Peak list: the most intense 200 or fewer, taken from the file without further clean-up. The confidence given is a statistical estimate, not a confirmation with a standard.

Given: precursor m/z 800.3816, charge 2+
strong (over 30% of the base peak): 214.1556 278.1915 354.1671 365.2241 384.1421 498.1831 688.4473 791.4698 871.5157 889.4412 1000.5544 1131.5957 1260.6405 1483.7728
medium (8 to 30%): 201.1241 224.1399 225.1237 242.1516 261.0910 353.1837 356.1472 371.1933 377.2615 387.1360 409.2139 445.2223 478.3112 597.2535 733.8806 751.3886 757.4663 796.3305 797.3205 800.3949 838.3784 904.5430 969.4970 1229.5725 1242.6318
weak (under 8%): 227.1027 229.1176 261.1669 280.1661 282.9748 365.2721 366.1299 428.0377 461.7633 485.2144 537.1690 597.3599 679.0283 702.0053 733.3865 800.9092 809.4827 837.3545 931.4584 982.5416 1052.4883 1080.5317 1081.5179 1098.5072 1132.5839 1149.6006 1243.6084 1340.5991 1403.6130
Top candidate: QLEMENS[Phospho]PLLSPR[Label:13C(6)] - 99%
Mods: phosphorylation on S7 and a heavy SILAC label on R13
Calculated monoisotopic mass: 1598.7471 Da
Bond coverage: 8 of 12
Protein: Band 4.1-like protein 5 (EPB41L5, Q9HCM4)
Organism: Homo sapiens
Residues the ladder does not order: Q1-L2, N6-S7, P8-L9, P12-R13
Peak identities: internal LS (201.1241); a2 (214.1556); b2-H2O (224.1399); b2-NH3 (225.1237); b2 (242.1516); internal EM (261.0910); y2-NH3 (261.1669); y2 (278.1915); b3-H2O (353.1837); b3-NH3 (354.1671); y3 (365.2241); b3 (371.1933); y4 (478.3112); b4-NH3 (485.2144); y6 (688.4473); precursor-H3PO4²⁺ (751.3886); y7-H3PO4 (757.4663); y8-H3PO4 (871.5157); y8 (969.4970); y9-H3PO4 (1000.5544); y9-H2O (1080.5317); y9-NH3 (1081.5179); y9 (1098.5072); y10-H3PO4 (1131.5957); y10 (1229.5725); y11-H3PO4 (1260.6405); y11-H2O (1340.5991)

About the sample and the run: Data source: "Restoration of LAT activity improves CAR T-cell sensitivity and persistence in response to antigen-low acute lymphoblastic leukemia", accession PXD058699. Source organism: Homo sapiens. The enzyme used for digestion was trypsin. Acquisition instrument: Q Exactive HF-X. Note that fragments of known charge are reported as if singly charged.